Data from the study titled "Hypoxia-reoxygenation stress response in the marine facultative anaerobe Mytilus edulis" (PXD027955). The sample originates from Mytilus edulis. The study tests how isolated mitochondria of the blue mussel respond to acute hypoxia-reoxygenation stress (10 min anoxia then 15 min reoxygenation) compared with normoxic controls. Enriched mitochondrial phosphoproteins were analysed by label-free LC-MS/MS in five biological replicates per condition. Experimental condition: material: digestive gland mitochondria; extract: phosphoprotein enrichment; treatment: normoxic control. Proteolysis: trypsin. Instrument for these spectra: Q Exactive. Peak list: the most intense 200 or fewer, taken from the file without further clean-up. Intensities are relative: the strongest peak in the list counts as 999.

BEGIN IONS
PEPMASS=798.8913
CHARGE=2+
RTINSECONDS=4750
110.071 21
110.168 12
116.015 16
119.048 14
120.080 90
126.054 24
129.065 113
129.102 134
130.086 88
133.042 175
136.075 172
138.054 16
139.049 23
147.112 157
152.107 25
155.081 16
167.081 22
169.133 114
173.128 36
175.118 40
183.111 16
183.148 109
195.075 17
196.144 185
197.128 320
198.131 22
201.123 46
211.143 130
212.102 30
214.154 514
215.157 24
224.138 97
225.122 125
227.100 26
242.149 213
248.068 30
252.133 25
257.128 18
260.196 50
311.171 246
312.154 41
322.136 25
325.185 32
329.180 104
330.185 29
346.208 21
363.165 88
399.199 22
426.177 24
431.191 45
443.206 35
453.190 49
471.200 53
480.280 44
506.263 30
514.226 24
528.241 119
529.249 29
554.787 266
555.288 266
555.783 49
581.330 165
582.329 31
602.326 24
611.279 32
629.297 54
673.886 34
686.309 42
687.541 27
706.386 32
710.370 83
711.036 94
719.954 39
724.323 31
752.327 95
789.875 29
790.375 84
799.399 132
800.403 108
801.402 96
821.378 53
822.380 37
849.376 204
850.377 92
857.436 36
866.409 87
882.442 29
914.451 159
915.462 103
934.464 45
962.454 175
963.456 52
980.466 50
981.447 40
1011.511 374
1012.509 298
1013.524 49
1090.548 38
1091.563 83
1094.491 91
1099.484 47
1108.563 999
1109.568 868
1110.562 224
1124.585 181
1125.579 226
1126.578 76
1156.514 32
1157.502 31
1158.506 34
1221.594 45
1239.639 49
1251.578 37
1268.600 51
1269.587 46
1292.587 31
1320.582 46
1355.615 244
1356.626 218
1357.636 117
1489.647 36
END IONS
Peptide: QISC[Carbamidomethyl]PPGFETGYIK (firm)
Modifications: carbamidomethylation on C4
Formula: C72H109N17O22S
Precursor mass error: +1.7 ppm
Intensity explained: 64%
Backbone bonds with an ion: 11 of 13
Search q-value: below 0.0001
Taxon: Mytilus edulis
Order not fixed by the main ion series: Q1-I2, G11-Y12
Fragment annotation: 120.080 = Imm-F, 129.102 = y1-H2O, 130.086 = y1-NH3, 133.042 = Imm-C(cam), 136.075 = Imm-Y, 147.112 = y1, 155.081 = int(PG), 173.128 = int(IS-CO), 183.111 = int(IS-H2O), 201.123 = int(IS), 214.154 = a2, 215.157 = a2 isotope, 224.138 = b2-H2O, 225.122 = b2-NH3, 242.149 = b2, 248.068 = int(SC[Carbamidomethyl]), 252.133 = int(PPG), 260.196 = y2, 311.171 = b3-H2O, 312.154 = b3-NH3, 322.136 = int(TGY), 329.180 = b3, 330.185 = b3 isotope, 399.199 = int(PPGF), 431.191 = int(PGFE), 471.200 = b4-H2O, 480.280 = y4, 506.263 = y9^2, 528.241 = int(PPGFE), 529.249 = int(PPGFE) isotope, 554.787 = y10^2, 555.288 = y10^2 isotope, 581.330 = y5, 582.329 = y5 isotope, 710.370 = y6, 789.875 = prec-H2O^2, 790.375 = prec-NH3^2, 857.436 = y7, 914.451 = y8, 915.462 = y8 isotope, 1011.511 = y9, 1012.509 = y9 isotope, 1090.548 = y10-H2O, 1099.484 = b10-H2O, 1108.563 = y10, 1109.568 = y10 isotope, 1110.562 = y10 2nd isotope, 1156.514 = b11-H2O, 1157.502 = b11-NH3, 1158.506 = b11-NH3 isotope, 1251.578 = y11-NH3, 1268.600 = y11, 1355.615 = y12, 1356.626 = y12 isotope, 1357.636 = y12 2nd isotope